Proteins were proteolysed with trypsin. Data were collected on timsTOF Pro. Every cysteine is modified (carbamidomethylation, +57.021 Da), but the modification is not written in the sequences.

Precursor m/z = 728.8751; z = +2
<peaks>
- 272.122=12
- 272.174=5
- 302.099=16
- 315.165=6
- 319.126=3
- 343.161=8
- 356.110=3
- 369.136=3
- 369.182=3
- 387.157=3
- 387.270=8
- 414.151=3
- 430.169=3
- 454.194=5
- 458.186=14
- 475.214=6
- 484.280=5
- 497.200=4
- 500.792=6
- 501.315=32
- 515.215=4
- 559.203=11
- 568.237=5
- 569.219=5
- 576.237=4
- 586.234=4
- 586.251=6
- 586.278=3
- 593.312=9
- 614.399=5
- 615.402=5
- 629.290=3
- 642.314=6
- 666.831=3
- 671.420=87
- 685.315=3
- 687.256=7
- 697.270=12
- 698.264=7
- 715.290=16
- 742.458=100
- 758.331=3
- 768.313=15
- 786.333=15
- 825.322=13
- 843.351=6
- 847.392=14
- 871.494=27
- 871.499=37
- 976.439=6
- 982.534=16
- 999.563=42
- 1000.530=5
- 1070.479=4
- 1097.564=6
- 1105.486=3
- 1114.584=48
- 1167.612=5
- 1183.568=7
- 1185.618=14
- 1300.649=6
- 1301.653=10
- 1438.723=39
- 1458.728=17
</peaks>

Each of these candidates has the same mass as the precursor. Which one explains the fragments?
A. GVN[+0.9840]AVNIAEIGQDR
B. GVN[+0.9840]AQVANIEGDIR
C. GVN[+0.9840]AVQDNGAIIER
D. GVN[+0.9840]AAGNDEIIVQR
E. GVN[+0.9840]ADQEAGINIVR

E, GVN[+0.9840]ADQEAGINIVR. Looking at matched b and y ions, we get 8 for A, 6 for B, 7 for C, 6 for D and 20 for E.

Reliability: high
Labelled peaks: b3+ at 272.122 | internal N[+0.9840]AD at 302.099 | a4+ at 315.165 | b4+ at 343.161 | y3+ at 387.270 | b5+ at 458.186 | y4-NH3+ at 484.280 | y4+ at 501.315 | b6-H2O+ at 568.237 | b6-NH3+ at 569.219 | b6+ at 586.251 | y11++ at 593.312 | y5+ at 614.399 | y12-NH3++ at 642.314 | y6+ at 671.420 | b7-H2O+ at 697.270 | b7-NH3+ at 698.264 | b7+ at 715.290 | y7+ at 742.458 | a8+ at 758.331 | b8-H2O+ at 768.313 | b8+ at 786.333 | b9-H2O+ at 825.322 | b9+ at 843.351 | y8+ at 871.499 | y9-NH3+ at 982.534 | y9+ at 999.563 | b11+ at 1070.479 | y10-NH3+ at 1097.564 | y10+ at 1114.584 | y11-H2O+ at 1167.612 | b12+ at 1183.568 | y11+ at 1185.618 | y12+ at 1300.649